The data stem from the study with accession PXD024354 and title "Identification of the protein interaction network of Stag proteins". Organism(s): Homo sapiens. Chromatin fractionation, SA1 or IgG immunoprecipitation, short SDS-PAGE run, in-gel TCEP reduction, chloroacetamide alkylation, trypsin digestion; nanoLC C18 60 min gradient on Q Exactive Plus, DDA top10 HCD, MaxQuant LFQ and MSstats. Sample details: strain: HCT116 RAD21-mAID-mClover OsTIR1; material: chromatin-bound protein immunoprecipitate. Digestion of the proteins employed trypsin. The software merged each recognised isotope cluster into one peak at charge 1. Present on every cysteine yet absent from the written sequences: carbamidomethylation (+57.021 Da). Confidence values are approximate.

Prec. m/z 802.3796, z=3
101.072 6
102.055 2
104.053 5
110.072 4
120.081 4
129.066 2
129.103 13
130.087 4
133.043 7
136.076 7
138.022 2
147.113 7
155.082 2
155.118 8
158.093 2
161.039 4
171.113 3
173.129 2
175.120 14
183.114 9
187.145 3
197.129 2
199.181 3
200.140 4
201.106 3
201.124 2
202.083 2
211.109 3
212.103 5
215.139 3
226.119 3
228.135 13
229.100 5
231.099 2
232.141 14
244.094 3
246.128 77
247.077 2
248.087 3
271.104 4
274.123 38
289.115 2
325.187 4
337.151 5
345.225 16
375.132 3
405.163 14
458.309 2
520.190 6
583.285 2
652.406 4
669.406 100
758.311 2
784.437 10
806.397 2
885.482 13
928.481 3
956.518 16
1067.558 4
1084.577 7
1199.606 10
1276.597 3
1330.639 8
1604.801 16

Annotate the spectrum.
175.120 y(1) | 232.141 y(2) | 345.225 y(3) | 458.309 y(4) | 669.406 y(6) | 784.437 y(7) | 885.482 y(8) | 956.518 y(9) | 1084.577 y(10) | 1199.606 y(11) | 1330.639 y(12) | 158.093 y(1)-NH3 | 1067.558 y(10)-NH3 | 171.113 internal LG | 200.140 internal QV-CO | 212.103 internal PN | 228.135 internal QV | 231.099 internal ET | 244.094 internal DQ | 246.128 internal CL-CO | 247.077 internal MD | 274.123 internal CL | 325.187 internal PNI | 375.132 internal MDQ | 405.163 internal CLM | 520.190 internal CLMD | 101.072 Imm-Q | 102.055 Imm-E | 104.053 Imm-M | 133.043 Imm-C(cam)

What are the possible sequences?
SEETQVKCLMDQATDPNILGR, probable, 90%

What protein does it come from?
DNA-dependent protein kinase catalytic subunit (PRKDC, P78527), residues 4099 to 4119.

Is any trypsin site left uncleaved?
1 skipped, after K7.

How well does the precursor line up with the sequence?
The deviation from the calculated m/z of 802.3860 is -8.0 ppm.